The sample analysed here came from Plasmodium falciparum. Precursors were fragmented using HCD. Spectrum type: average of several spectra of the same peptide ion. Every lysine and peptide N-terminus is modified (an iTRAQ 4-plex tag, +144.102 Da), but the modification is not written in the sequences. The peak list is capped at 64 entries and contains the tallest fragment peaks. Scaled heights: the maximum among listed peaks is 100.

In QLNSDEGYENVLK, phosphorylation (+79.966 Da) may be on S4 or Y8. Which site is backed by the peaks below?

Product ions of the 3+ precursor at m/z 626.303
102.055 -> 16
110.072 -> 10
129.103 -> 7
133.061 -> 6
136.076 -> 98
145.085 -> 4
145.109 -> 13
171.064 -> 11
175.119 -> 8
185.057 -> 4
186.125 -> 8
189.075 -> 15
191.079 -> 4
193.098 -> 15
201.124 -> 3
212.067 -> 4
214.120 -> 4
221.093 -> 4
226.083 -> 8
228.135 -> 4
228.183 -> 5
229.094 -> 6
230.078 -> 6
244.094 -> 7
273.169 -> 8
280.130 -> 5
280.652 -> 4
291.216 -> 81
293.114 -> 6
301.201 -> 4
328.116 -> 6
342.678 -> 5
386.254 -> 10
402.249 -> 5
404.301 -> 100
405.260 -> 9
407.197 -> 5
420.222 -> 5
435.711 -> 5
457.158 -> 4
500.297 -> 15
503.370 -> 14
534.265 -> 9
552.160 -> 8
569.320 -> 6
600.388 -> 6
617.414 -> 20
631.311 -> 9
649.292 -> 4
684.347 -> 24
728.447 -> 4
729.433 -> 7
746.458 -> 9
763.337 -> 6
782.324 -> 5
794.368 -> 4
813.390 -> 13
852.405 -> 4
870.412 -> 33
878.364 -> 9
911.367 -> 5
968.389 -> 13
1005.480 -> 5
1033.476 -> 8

Placement on S4 fits b5 at 782.324, b6 at 911.367 and b7 at 968.389; placement on Y8 does not. The residue carrying it is S4: QLNS(+79.97)DEGYENVLK.

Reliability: 99%
Peak identities:
immonium E 102.055
immonium Y 136.076
intact tag 145.109
NV-28 internal 186.125
GY-28 internal 193.098
NV internal 214.120
GY internal 221.093
EN-18 internal 226.083
LN internal 228.135
EN internal 244.094
b1 273.169
y1 291.216
YE internal 293.114
b2 386.254
y2 404.301
b3 500.297
y3 503.370
b4-98 569.320
y4-17 600.388
y4 617.414
b4-18 649.292
b5-98 684.347
y5-18 728.447
y5-17 729.433
y5 746.458
b5 782.324
y12-17^2 794.368
b6-98 813.390
b7-98 870.412
b6 911.367
b7 968.389
b8-98 1033.476